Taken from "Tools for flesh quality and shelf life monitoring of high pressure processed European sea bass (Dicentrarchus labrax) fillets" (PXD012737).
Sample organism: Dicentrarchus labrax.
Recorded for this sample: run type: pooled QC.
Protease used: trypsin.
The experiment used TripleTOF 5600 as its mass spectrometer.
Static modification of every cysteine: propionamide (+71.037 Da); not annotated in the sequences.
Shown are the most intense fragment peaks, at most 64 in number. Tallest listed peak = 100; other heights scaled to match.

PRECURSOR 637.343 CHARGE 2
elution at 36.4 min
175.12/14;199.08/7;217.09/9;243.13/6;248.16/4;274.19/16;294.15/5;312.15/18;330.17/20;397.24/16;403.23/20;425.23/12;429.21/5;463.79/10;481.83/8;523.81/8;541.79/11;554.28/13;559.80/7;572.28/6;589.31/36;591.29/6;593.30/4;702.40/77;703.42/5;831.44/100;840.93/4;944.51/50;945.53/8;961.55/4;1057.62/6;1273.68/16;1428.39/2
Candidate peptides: {"ESLLELWEVR": 0.99}
Chemical formula: C58H92N14O18
Calculated mass: 1272.6714 Da
Share of listed intensity explained: 80%
Bonds covered: 8 of 9
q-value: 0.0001
Stretches of unproven order: E1-S2
Peaks accounted for:
y1	175.12
y2	274.19
y3	403.23
y4	589.31
y5	702.40
y6	831.44
y7	944.51
y8	1057.62
b2	217.09
b3	330.17
y4-NH3	572.28
b3-H2O	312.15
b4-H2O	425.23
b5-H2O	554.28
prec	1273.68
internal-LE	243.13
internal-ELW	429.21